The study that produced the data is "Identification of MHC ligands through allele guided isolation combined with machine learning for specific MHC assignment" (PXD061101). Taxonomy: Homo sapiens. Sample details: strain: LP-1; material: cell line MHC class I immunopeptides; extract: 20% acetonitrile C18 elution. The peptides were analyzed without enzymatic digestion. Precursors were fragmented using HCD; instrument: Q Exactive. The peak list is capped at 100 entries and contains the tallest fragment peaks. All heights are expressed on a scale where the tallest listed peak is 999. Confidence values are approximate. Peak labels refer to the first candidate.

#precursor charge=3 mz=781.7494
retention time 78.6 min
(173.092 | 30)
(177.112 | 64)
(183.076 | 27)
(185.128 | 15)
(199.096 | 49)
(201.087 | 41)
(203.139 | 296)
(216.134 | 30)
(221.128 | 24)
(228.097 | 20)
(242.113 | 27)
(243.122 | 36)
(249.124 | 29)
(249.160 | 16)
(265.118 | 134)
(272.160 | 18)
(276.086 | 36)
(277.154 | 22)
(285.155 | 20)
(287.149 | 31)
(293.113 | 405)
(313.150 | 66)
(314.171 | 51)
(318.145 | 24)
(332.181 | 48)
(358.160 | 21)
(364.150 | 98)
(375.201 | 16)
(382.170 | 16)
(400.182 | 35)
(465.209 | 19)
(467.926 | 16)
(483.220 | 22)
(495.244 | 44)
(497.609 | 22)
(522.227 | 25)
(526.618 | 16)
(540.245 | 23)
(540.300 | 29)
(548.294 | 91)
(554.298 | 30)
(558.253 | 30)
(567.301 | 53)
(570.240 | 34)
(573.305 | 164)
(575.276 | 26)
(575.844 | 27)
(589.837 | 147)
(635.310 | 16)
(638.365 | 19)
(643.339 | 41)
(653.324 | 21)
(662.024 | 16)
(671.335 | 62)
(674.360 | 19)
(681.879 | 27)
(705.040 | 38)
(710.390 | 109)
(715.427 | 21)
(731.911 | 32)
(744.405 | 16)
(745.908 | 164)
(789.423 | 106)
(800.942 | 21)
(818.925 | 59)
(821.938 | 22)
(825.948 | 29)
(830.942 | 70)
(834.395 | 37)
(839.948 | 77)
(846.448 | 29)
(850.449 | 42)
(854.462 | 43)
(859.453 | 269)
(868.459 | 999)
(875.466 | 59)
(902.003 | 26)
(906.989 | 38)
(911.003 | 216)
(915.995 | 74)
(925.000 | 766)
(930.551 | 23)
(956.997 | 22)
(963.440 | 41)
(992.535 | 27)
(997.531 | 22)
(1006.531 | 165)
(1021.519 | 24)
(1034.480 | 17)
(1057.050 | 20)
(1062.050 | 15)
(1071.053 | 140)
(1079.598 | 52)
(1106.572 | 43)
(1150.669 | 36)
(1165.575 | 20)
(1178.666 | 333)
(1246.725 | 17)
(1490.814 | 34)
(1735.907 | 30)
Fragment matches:
203.14 y2+ +AL
332.18 y3+ +E
495.24 y4+ +Y
1165.58 y12+
249.12 b2+ +FT
1079.60 b10+
540.30 b10++
1178.67 b11+ +V
589.84 b11++
638.37 b12++ +P
681.88 b13++ +S
710.39 b14++ +G
1490.81 b15+ +A
745.91 b15++
789.42 b16++ +S
839.95 b17++ +T
1735.91 b18+ +G
868.46 b18++
925.00 b19++ +I
1006.53 b20++ +Y
1071.05 b21++ +E
1106.57 b22++ +A
185.13 y2-H2O+
314.17 y3-H2O+
846.45 y17-H2O++
318.15 b3-H2O+
830.94 b17-H2O++
859.45 b18-H2O++
916.00 b19-H2O++
997.53 b20-H2O++
1062.05 b21-H2O++
221.13 a2+
1150.67 a11+
173.09 int(EA-CO)
183.08 int(EA-H2O)
201.09 int(EA)
216.13 int(SK)
242.11 int(PSG)
249.16 int(IY-CO)
265.12 int(YE-CO)
272.16 int(TGI)
277.15 int(IY)
293.11 int(YE)
313.15 int(PSGA)
364.15 int(YEA)
400.18 int(PSGAS)
Likeliest peptide: FTSKGLFRAAVPSGASTGIYEAL (prob. 55%); else YTAKGLFRAAVPSGASTGIYEAL (prob. 30%)
The evidence is split between these peptides.
Neutral mass: 2342.226 Da